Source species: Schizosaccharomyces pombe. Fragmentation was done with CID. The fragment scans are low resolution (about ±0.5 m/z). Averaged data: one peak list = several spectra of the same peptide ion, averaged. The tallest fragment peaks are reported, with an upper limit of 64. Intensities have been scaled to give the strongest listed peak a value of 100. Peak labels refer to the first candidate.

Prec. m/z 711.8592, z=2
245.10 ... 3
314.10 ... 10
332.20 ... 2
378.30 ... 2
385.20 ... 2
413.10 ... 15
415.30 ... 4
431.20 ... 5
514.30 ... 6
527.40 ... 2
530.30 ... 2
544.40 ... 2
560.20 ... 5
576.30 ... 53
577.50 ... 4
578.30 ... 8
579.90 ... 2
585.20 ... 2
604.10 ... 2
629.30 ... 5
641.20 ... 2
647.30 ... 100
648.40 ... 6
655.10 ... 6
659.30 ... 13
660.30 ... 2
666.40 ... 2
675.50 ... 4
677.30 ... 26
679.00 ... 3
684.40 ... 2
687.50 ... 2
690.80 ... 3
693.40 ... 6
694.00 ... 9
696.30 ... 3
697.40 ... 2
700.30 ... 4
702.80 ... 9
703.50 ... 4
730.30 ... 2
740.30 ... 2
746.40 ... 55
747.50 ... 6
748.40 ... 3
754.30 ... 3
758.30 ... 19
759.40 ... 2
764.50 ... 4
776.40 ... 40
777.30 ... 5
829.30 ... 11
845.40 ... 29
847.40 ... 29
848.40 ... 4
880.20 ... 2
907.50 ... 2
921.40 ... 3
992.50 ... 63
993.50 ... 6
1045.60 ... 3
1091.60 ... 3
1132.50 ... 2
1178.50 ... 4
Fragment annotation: y7 at 647.30, y10 at 992.50, y8 at 746.40, y6 at 576.30, b7 at 776.40, b8 at 847.40, y9 at 845.40, b6 at 677.30, b7-H2O at 758.30, b4-H2O at 413.10, b6-H2O at 659.30, b8-H2O at 829.30, b3-H2O at 314.10, precursor-H2O²⁺ at 702.80, b5 at 578.30, y8 iso1 at 747.50, y10 iso1 at 993.50, y7 iso1 at 648.40, b4 at 431.20, y7-H2O at 629.30, b7 iso1 at 777.30, b5-H2O at 560.20, b8 iso1 at 848.40, b2 at 245.10, y11 at 1091.60, b10 at 1045.60, y4 at 378.30, b3 at 332.20, b7-H2O iso1 at 759.40, b11 at 1132.50
Assignment: DESVFVVAPTSSGK
Confidence: high
Formula: C62H99N15O23; Explained intensity: 83%; Backbone bonds with an ion: 9 of 13; Taxon: Schizosaccharomyces pombe